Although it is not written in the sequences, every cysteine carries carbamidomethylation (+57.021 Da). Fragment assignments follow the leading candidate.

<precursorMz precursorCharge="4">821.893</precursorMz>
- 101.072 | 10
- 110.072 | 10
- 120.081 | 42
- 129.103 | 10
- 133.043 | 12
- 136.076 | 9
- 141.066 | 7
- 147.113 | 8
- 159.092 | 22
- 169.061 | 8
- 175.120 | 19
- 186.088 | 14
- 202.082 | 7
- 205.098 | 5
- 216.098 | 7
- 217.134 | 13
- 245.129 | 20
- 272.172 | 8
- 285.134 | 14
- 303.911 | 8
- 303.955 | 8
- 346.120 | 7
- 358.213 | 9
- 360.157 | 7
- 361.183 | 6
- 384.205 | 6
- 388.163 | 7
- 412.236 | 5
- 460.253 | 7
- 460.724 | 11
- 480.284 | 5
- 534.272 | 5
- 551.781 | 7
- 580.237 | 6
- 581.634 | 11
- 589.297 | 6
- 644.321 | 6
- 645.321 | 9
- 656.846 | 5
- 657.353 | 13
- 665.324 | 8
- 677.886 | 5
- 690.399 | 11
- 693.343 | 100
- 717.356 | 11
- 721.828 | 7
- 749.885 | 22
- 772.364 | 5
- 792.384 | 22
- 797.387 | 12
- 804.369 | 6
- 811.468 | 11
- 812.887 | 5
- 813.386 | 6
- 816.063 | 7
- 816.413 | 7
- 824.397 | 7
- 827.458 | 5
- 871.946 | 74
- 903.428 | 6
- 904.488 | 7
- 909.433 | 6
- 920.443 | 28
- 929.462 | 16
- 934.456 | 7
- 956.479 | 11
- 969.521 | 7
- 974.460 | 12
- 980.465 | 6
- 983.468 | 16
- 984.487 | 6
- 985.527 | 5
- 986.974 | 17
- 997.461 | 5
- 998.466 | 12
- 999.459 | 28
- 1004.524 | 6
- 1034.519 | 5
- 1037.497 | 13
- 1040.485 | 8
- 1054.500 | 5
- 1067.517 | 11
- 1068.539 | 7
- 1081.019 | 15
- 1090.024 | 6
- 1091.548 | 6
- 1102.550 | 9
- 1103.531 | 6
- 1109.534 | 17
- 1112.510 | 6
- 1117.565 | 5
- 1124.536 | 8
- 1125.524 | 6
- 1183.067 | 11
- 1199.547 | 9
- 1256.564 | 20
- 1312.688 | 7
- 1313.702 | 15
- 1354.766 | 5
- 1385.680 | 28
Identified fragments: [(101.072, "imm. Q"), (110.072, "imm. H"), (120.081, "imm. F"), (133.043, "imm. C(cam)"), (159.092, "imm. W"), (169.061, "b2-NH3"), (175.120, "y1"), (186.088, "b2"), (205.098, "int(FG)"), (217.134, "int(PF-CO)"), (245.129, "int(PF)"), (346.120, "b3"), (358.213, "int(PFL)"), (360.157, "int(DPF)"), (361.183, "y3"), (412.236, "int(PWK)"), (460.253, "y4"), (460.724, "b8 2+"), (551.781, "y9 2+"), (580.237, "b5"), (581.634, "y14 3+"), (589.297, "y5"), (693.343, "y11 2+"), (717.356, "y6"), (749.885, "y12 2+"), (792.384, "b7"), (871.946, "y14 2+"), (903.428, "b8-NH3"), (920.443, "b8"), (929.462, "y15 2+"), (974.460, "y8"), (986.974, "y16 2+"), (1037.497, "y17 2+"), (1067.517, "b9"), (1081.019, "y18 2+"), (1102.550, "y9"), (1109.534, "y19 2+"), (1124.536, "b10"), (1183.067, "y20 2+"), (1385.680, "y11")]
Peptide matches: {"ANCPHIVQFGSTDDPFLPWKEQQEVADR": 0.99}
Modifications: only the fixed ones
Calculated mass: 3283.5357 Da
Explained intensity: 58%
Bonds covered: 20 of 27
Order not shown by the fragments: A1-N2, P4-H5, I6-V7, P15-F16, P18-W19, E21-Q22, A26-D27
Probably co-isolated: NSWGSEWGMEGYIK (2+), giving y1 147.113, b2 202.082, b3 388.163, y4 480.284, y7 797.387, y8 983.468, y9 1112.510, y10 1199.547, y11 1256.564

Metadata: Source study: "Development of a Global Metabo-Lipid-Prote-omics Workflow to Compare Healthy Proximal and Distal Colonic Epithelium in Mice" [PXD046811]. Source organism: Mus musculus. Sample conditions: genotype: wild type; health: healthy. Proteins were subjected to digestion with trypsin. Tandem mass spectra were obtained on Q Exactive HF-X by means of HCD fragmentation.